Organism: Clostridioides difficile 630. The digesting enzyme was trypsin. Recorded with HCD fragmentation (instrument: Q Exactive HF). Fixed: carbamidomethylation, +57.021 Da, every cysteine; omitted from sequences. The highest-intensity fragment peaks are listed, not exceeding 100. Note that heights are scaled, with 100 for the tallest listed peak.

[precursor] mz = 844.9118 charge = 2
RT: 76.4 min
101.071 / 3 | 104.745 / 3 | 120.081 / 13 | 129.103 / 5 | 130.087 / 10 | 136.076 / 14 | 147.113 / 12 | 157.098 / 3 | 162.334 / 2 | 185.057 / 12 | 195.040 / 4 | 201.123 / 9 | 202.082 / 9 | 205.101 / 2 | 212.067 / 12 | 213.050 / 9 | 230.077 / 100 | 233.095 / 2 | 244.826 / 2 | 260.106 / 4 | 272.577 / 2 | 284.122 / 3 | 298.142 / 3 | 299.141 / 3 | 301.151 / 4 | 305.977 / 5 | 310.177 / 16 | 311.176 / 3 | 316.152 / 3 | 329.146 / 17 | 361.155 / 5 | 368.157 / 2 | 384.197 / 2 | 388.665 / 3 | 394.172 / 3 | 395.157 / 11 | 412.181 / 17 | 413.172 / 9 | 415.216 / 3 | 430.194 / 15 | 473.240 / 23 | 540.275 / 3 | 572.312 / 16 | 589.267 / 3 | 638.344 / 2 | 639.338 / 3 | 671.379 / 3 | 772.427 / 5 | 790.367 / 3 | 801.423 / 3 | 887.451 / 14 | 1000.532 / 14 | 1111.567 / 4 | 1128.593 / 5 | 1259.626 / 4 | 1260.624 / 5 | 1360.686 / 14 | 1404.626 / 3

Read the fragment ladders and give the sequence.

The precursor ion at m/z 844.9118 carries charge 2+, so its neutral mass is 1687.809 Da.

y series (read from the C-terminus; start 19.018, water plus a proton):
y1 147.113: +128.095 = K
y2 310.177: +163.064 = Y
y3 473.240: +163.063 = Y
y4 572.312: +99.072 = V
y5 671.379: +99.067 = V
y6 772.427: +101.048 = T
y7 887.451: +115.024 = D
y8 1000.532: +113.081 = L/I
y9 1128.593: +128.061 = Q
y10 1259.626: +131.033 = M
y11 1360.686: +101.060 = T
Difference between MH+ and the last y ion: 328.13 = residues not identified by this step

Take a proton (1.007) as the start and read the b series from the N-terminus:
b2 230.077: +229.070 = maybe D + N; order not shown
b3 329.146: +99.069 = V
b4 430.194: +101.048 = T

From these steps alone: (229.070 Da)VTMQLDTVVYYK. I and L are not distinguished.

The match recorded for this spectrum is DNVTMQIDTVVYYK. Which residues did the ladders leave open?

- DN: calculated 229.070, observed 229.070
The peptide's calculated mass is 1687.813 Da.

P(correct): 99%
Interpreted peaks: 101.071 imm. Q, 129.103 y1-18, 130.087 y1-17, 136.076 imm. Y, 147.113 y1, 201.123 int. VT, 202.082 a2, 205.101 int. TM-28, 212.067 b2-18, 213.050 b2-17, 230.077 b2, 233.095 int. TM, 260.106 int. MQ, 298.142 int. DTV-18, 301.151 a3, 310.177 y2, 316.152 int. DTV, 329.146 b3, 361.155 int. TMQ, 412.181 b4-18, 413.172 b4-17, 415.216 int. DTVV, 430.194 b4, 473.240 y3, 572.312 y4, 671.379 y5, 772.427 y6, 887.451 y7, 1000.532 y8, 1111.567 y9-17, 1128.593 y9, 1259.626 y10, 1260.624 y10 isotope, 1360.686 y11